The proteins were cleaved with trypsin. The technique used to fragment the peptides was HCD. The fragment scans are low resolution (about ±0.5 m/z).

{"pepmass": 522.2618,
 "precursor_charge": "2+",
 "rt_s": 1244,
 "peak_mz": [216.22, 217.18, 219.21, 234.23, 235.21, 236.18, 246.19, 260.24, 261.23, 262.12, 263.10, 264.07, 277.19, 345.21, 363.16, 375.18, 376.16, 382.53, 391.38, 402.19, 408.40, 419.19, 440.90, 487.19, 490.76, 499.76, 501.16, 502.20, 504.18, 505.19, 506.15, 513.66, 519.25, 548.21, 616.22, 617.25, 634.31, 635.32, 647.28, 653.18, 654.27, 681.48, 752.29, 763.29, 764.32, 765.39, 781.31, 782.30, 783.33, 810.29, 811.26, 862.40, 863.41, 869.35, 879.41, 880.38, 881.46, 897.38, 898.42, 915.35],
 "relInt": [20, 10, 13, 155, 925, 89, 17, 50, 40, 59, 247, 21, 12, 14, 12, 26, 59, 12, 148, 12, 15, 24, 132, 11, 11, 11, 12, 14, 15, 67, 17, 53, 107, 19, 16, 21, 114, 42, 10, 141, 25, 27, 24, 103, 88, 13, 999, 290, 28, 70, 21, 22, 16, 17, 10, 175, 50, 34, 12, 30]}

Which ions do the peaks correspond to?
y_2 +SK 234.23, y_4 +RE 519.25, y_4^2+ 260.24, y_5 +D 634.31, y_6 +F 781.31, y_6^2+ 391.38, y_7 +V 880.38, y_7^2+ 440.90, b_2 +YV 263.10, b_6 810.29, b_7 +S 897.38, y_5-NH3 617.25, y_6-H2O 763.29, y_7-H2O 862.40, a_2 235.21, y_5 isotope 635.32, y_6 isotope 782.30, b_6 isotope 811.26, y_7 isotope 881.46, b_7 isotope 898.42

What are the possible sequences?
- YVFDRESK (prob. 0.99)

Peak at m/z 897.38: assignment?
m/z 897.38 = b_7; the first 7 residues (YVFDRES), charge 1+.